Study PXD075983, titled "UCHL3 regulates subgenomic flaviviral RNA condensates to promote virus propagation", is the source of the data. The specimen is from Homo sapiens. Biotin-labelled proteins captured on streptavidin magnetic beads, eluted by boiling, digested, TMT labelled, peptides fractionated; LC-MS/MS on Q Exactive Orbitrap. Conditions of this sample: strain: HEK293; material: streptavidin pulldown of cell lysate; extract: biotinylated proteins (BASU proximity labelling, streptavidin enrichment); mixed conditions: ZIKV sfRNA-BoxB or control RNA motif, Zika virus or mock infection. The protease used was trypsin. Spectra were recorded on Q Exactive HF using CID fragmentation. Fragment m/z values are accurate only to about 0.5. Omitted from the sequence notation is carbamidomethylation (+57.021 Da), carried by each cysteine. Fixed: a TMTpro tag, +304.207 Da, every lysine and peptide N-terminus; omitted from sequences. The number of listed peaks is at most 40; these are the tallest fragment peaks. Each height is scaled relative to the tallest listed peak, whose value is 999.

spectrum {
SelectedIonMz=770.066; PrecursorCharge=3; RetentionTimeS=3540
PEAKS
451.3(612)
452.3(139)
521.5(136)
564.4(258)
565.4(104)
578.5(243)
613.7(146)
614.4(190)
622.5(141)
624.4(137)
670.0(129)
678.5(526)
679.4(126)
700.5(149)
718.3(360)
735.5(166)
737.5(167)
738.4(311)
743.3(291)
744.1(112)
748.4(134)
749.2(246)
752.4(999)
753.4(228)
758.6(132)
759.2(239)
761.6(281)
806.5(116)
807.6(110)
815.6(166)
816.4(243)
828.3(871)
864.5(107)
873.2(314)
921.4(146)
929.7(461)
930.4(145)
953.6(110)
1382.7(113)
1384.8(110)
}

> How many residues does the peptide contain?
14 residues long.

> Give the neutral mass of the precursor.
The calculation (m/z − 1.00728) × 3 returns 2307.176 Da.

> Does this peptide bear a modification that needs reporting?
Yes, it bears oxidation on M10.

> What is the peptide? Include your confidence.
{"EHNENLNAEM[Oxidation]QNLK": 0.99}

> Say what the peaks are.
y(1): 451.3
y(2): 564.4
y(3): 678.5
y(4): 806.5
y(5): 953.6
y(10)²⁺: 748.4
b(6)²⁺: 521.5
b(7)²⁺: 578.5
b(8)²⁺: 613.7
b(12)²⁺: 873.2
b(13)²⁺: 929.7
y(1)+i: 452.3
y(2)+i: 565.4
y(3)+i: 679.4

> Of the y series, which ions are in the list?
y1, y2, y3, y4, y5 and y10.

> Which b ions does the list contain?
b6, b7, b8, b12 and b13.

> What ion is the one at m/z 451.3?
You are looking at y(1) at m/z 451.3, which corresponds to the last residue (K), charge 1+.